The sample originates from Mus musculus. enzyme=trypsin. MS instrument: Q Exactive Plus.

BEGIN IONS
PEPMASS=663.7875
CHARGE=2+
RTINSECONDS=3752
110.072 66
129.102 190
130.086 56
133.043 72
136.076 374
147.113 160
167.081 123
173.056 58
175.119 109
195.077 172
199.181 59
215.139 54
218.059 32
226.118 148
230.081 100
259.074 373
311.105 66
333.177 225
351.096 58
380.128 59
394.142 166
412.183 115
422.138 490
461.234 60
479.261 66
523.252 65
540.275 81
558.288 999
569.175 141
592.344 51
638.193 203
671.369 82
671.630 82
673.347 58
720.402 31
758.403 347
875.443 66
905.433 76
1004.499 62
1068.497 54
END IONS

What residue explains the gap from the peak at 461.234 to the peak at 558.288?
The gap amounts to 97.054; the matching residue is proline (P) at residue mass 97.053.

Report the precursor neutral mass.
Mass (neutral) 1325.560 Da, computed as (m/z − 1.00728) × 2.

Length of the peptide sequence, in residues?
11 amino acid residues.

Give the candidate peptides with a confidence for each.
(-17.03)-QM(+15.99)YM(+15.99)SLPQGEK
Reliability: 0.99

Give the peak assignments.
129.10 [y1-H2O], 130.09 [y1-NH3], 136.08 [Imm-Y], 147.11 [y1], 195.08 [b2-CH4SO], 226.12 [PQ internal], 259.07 [b2], 311.11 [M(+15.99)Y internal], 333.18 [y3], 394.14 [a3], 412.18 [PQGE internal], 422.14 [b3], 461.23 [y4], 540.28 [y5-H2O], 558.29 [y5], 569.18 [b4], 638.19 [b5-H2O], 671.37 [y6], 758.40 [y7], 905.43 [y8], 1004.50 [y9-CH4SO], 1068.50 [y9]

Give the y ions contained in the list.
y1, y3, y4, y5, y6, y7, y8 and y9.

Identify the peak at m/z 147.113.
The peak at m/z 147.113 is y1: the last residue (K), charge 1+.

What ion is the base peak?
m/z 558.288 corresponds to y5, i.e. the last 5 residues (PQGEK), charge 1+.